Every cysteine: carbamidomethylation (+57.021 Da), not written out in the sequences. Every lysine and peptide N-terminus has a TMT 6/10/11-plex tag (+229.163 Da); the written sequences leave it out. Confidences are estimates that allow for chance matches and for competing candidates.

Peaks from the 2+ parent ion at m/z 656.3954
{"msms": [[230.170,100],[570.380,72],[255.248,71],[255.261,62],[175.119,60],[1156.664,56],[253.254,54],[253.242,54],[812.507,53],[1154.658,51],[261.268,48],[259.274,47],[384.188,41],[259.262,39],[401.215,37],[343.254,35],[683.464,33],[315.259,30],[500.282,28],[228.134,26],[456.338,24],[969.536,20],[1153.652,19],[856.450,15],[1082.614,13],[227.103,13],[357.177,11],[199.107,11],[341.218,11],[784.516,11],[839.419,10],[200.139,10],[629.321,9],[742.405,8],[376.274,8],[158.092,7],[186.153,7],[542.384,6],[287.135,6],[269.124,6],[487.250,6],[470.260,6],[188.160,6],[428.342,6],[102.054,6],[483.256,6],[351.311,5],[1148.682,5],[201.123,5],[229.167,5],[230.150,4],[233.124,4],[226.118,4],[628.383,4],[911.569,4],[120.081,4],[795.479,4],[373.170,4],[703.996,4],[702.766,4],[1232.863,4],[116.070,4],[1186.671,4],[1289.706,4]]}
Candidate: LLNIEVPER (0.99)
Mods: only the fixed ones; Molecular formula: C56[13C]4H103N14[15N]O17; Cleavages seen: 7 of 8; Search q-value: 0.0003; Source protein: Complex I-49kD (MGAL_10B067506, A0A8B6F6I0); Observed mass: 1310.776 Da
Fragment assignments:
y1 175.119
y3 401.215
y4 500.282
y5 629.321
y6 742.405
y7 856.450
y8 969.536
b1 343.254
b2 456.338
b3 570.380
b4 683.464
b5 812.507
b6 911.569
y1-NH3 158.092
y2-NH3 287.135
y3-NH3 384.188
y4-NH3 483.256
y7-NH3 839.419
b5-NH3 795.479
a1 315.259
a2 428.342
a3 542.384
a5 784.516
internal LNI 341.218
internal NIE 357.177
internal LNIE 470.260
imm E 102.054
intact tag 230.170

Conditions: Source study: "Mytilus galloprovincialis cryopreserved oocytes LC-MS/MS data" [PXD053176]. Sample origin: Mytilus galloprovincialis. Recorded for this sample: material: oocytes; multiplexed conditions: seawater control, DMSO 1.5 M, ethylene glycol 1.5 M, each cryoprotectant with flash freezing or monitored slow freezing; fraction: 4. Cleavage enzyme: trypsin. Data were collected on LTQ Orbitrap Elite.